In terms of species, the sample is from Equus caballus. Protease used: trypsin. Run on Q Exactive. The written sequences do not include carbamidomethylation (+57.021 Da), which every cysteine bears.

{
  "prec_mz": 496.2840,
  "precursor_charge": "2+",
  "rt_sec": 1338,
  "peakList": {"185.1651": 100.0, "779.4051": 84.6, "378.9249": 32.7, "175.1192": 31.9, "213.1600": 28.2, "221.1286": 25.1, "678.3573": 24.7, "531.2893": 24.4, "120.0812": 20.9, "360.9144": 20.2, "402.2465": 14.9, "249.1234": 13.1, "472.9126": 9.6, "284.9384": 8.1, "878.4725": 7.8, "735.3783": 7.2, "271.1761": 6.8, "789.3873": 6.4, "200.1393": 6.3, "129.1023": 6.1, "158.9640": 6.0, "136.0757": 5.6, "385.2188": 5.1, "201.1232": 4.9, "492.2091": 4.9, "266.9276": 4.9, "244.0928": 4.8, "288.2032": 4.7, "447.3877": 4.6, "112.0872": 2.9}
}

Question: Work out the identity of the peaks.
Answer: 175.1192 (y1 +R); 288.2032 (y2 +I); 402.2465 (y3 +N); 531.2893 (y4 +E); 678.3573 (y5 +F); 779.4051 (y6 +T); 878.4725 (y7 +V); 213.1600 (b2 +LV); 271.1761 (y2-NH3); 385.2188 (y3-NH3); 185.1651 (a2); 201.1232 (int(VT)); 221.1286 (int(TF-CO)); 244.0928 (int(EN)); 249.1234 (int(TF)); 492.2091 (int(TFEN)); 112.0872 (imm(R-NH3)); 120.0812 (imm(F))

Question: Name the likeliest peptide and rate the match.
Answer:
- LVTFENIR, 99%

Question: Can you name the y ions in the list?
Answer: y1, y2, y3, y4, y5, y6 and y7.

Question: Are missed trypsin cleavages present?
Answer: Count: 0.